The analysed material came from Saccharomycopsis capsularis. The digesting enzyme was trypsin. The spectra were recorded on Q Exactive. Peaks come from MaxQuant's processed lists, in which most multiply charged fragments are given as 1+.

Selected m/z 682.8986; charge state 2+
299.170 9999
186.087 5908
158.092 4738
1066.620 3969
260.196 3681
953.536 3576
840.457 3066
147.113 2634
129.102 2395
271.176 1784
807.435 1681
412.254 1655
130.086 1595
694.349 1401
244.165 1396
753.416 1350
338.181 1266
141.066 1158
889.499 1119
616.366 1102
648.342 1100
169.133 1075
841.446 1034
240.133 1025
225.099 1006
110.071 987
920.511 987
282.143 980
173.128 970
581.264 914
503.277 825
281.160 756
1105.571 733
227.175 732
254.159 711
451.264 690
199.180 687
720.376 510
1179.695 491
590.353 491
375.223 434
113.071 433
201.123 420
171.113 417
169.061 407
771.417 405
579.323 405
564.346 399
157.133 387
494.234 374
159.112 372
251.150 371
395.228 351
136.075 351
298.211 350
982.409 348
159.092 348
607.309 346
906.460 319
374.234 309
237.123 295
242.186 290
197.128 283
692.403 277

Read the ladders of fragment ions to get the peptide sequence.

Precursor record: m/z 682.8986 | charge 2+ | neutral mass 1363.783 Da.

The y series is read from the C-terminus and starts from water plus a proton (19.018):
y1 147.113: +128.095 = K
y2 260.196: +113.083 = L/I
y3 375.223: +115.027 = D
y4 503.277: +128.054 = Q
y5 616.366: +113.089 = L/I
y6 753.416: +137.050 = H
y7 840.457: +87.041 = S
y8 953.536: +113.079 = L/I
y9 1066.620: +113.084 = L/I
y10 1179.695: +113.075 = L/I
Spacing between the final y ion and MH+: 185.09 = a gap that fits A + N, or G + Q (order open)

b series from the N-terminal end, starting value H+ (1.007):
b2 186.087: +185.080 = a gap that fits A + N, or G + Q (order open)
b3 299.170: +113.083 = L/I
b4 412.254: +113.084 = L/I

Together the steps give [185.080]LLLSHLQDLK, with each open stretch written as its mass. L stands for leucine or isoleucine, which have the same mass.

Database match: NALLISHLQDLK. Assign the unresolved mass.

The gap of 185.080 is NA, calculated 185.080.
Whole peptide: calculated 1363.782 Da, measured 1363.783.

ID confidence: 99%
Fragment annotation: {"b3": 299.17, "b2": 186.09, "a2": 158.09, "y9": 1066.62, "y2": 260.20, "y8": 953.54, "y7": 840.46, "y1": 147.11, "y1-H2O": 129.10, "a3": 271.18, "b4": 412.25, "y1-NH3": 130.09, "y6": 753.42, "int ISH": 338.18, "y5": 616.37, "int SH": 225.10, "Imm-H": 110.07, "b3-NH3": 282.14, "int IS-CO": 173.13, "y4": 503.28, "b3-H2O": 281.16, "int LL": 227.18, "int LISH": 451.26, "int LL-CO": 199.18, "y10": 1179.70, "y10++": 590.35, "y3": 375.22, "int IS": 201.12, "b2-NH3": 169.06, "int HLQD": 494.23, "int HL": 251.15, "b4-NH3": 395.23, "int ALL": 298.21, "y2-H2O": 242.19}